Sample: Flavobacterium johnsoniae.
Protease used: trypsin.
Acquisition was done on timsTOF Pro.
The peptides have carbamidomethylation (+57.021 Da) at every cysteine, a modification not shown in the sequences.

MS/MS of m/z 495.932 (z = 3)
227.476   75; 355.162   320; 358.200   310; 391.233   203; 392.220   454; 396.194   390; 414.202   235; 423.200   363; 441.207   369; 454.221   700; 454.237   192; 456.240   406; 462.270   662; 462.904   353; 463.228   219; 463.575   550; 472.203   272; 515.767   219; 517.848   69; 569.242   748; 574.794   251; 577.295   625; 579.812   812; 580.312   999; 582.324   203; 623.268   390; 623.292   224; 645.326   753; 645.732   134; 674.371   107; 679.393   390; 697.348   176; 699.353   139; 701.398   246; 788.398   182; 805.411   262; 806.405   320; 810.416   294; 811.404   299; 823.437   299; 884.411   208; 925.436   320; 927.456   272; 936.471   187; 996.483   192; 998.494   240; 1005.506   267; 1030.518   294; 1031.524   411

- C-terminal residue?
  It is lysine (K).

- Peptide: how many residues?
  Residues: 13.

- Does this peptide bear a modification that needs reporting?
  No, none to report.

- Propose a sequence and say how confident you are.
  VPMKPQEVDAPFK, probability 99%

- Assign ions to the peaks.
    391.233 y3
  462.270 y4
  577.295 y5
  805.411 y7
  1030.518 y9
  515.767 y9++
  579.812 y10++
  645.326 y11++
  462.904 y12+++
  810.416 b7
  788.398 y7-NH3
  355.162 internal-PQE
  472.203 internal-QEVD
  580.312 y10++ 13C